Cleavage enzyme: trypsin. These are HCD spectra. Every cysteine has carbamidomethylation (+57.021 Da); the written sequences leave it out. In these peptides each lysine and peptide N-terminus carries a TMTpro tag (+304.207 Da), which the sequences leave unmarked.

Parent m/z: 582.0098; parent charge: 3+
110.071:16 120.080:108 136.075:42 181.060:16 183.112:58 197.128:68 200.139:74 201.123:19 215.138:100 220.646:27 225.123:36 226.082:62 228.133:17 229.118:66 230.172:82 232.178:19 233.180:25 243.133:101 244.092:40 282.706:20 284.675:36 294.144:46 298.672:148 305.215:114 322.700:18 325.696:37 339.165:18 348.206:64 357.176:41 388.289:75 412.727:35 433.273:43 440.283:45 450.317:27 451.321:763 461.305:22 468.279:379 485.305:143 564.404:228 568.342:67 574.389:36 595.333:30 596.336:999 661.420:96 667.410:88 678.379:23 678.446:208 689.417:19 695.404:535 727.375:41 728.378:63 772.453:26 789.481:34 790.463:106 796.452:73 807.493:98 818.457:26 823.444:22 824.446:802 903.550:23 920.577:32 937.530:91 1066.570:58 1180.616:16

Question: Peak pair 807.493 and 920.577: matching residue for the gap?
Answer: The observed gap, 113.084, agrees with the residue mass of leucine or isoleucine (L/I), 113.084.

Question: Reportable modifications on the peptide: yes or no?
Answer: Modifications to report: none.

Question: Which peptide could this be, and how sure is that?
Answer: YQVELENLK
Certainty: near certain, 99%

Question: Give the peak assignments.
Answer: [(136.075, "imm Y"), (200.139, "int. QV-CO"), (201.123, "int. VE-CO"), (215.138, "int. EL-CO"), (225.123, "int. EL-H2O"), (226.082, "int. EN-H2O"), (228.133, "int. QV"), (229.118, "int. VE"), (243.133, "int. EL"), (244.092, "int. EN"), (282.706, "y2²⁺"), (305.215, "cleaved tag"), (339.165, "int. QVE-H2O"), (357.176, "int. QVE"), (440.283, "a1"), (451.321, "y1"), (468.279, "b1"), (564.404, "y2"), (568.342, "a2"), (596.336, "b2"), (661.420, "y3-NH3"), (667.410, "a3"), (678.379, "b3-NH3"), (678.446, "y3"), (695.404, "b3"), (789.481, "y4-H2O"), (790.463, "y4-NH3"), (796.452, "a4"), (807.493, "y4"), (824.446, "b4"), (903.550, "y5-NH3"), (920.577, "y5"), (937.530, "b5"), (1066.570, "b6"), (1180.616, "b7")]

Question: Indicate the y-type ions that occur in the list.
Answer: y1, y2, y3, y4 and y5.

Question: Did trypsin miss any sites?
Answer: Count: 0.